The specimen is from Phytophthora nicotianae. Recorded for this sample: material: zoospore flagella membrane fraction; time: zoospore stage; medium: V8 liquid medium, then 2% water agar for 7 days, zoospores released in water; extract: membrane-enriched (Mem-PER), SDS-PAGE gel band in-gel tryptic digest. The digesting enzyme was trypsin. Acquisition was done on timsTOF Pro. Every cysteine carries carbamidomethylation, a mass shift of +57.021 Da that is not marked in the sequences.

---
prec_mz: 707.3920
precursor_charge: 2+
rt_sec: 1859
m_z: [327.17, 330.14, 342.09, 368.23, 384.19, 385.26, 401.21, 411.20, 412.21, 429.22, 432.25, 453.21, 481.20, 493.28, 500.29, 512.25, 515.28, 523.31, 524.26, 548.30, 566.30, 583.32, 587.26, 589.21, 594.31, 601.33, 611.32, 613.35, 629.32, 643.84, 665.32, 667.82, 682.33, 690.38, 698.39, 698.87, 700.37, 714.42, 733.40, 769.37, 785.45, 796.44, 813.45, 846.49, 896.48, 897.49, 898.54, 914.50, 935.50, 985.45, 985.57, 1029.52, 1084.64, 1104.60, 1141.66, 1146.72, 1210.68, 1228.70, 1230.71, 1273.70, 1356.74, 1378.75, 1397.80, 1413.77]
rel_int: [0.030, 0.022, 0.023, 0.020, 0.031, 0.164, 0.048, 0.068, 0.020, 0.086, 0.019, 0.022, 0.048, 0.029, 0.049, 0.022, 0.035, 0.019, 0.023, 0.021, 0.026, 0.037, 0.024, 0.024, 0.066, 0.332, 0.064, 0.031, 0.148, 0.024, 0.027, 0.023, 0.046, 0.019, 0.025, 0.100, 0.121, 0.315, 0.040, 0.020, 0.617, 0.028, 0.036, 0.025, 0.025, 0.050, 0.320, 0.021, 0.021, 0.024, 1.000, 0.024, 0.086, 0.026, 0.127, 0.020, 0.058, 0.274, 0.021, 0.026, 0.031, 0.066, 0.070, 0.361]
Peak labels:
mz,ion
985.57,y9
785.45,y7
1413.77,p
601.33,y5
898.54,y8
714.42,y6
1228.70,y12
385.26,y3
629.32,b7
1141.66,y11
700.37,b8
698.87,p-NH3(2+)
1084.64,y10
411.20,b5-H2O
611.32,b7-H2O
1210.68,y12-H2O
500.29,y4
583.32,y5-H2O
813.45,b9
1356.74,y13
493.28,y9(2+)
896.48,b10-H2O
698.39,p-H2O(2+)
1029.52,b11
330.14,b4
914.50,b10
368.23,y3-NH3
Top candidate: GQSGVSLAITDPLR
Estimated confidence: confident
Molecular formula: C60H104N18O21
Calculated monoisotopic mass: 1412.7623 Da
Precursor error: +5.0 ppm
Share of listed intensity explained: 79%
Cleavages seen: 11 of 13
Protein match: Ankyrin repeat domain-containing protein 50 (AM587_10014239, W2LRR3)
Organism: Phytophthora nicotianae
Measured neutral mass: 1412.769 Da